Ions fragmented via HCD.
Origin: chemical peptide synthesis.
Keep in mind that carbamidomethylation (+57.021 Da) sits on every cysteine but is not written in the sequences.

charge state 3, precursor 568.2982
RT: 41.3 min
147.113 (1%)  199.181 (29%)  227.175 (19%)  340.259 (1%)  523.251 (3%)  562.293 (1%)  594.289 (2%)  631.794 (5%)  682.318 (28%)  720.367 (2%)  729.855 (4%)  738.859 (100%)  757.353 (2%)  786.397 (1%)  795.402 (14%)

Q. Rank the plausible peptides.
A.
#1 LLLTSRFDYAGGFDK	99%

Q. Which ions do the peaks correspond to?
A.
* 738.859 = y13(2+)
* 199.181 = a2
* 682.318 = y12(2+)
* 227.175 = b2
* 795.402 = y14(2+)
* 631.794 = y11(2+)
* 729.855 = y13-18(2+)
* 523.251 = y5
* 757.353 = y7
* 594.289 = y6
* 562.293 = precursor-18(3+)
* 340.259 = b3
* 147.113 = y1
* 786.397 = y14-18(2+)

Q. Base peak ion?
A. The signal at m/z 738.859 is annotated y13(2+): the last 13 residues (LTSRFDYAGGFDK), charge 2+.

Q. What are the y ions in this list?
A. y1, y5, y6, y7, y11, y12, y13 and y14.

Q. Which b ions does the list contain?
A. b2 and b3.

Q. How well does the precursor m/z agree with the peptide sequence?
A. The m/z calculates to 568.2982, so the error is +0.1 ppm.